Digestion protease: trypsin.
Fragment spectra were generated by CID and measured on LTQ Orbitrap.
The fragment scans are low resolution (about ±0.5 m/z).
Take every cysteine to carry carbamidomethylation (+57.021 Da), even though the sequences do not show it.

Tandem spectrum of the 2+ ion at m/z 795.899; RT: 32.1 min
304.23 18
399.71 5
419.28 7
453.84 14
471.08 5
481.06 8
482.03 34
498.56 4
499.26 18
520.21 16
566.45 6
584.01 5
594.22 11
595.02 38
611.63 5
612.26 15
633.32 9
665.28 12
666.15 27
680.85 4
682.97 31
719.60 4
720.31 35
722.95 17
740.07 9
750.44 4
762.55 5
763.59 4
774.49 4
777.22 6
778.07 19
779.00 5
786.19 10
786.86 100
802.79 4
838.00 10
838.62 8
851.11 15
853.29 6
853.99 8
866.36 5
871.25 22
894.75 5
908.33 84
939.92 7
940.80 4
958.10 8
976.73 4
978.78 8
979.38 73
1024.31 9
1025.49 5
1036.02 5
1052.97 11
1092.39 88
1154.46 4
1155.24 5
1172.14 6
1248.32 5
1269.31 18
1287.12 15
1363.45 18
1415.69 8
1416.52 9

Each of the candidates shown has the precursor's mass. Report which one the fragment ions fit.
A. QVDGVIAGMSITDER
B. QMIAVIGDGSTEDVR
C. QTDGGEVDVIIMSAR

QVDGVIAGMSITDER, listed as A.

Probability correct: 99%
Fragment matches: y(2) 304.23 | y(3) 419.28 | y(4) 520.21 | y(5) 633.32 | y(6) 720.31 | y(7) 851.11 | y(8) 908.33 | y(9) 979.38 | y(10) 1092.39 | y(13) 1363.45 | b(5) 499.26 | b(6) 612.26 | b(9) 871.25 | b(14) 1416.52 | y(14)-H2O 2+ 722.95 | b(5)-NH3 482.03 | b(6)-H2O 594.22 | b(7)-H2O 665.28 | b(7)-NH3 666.15 | b(9)-H2O 853.29 | b(12)-H2O 1154.46 | a(5) 471.08 | prec-H2O 2+ 786.86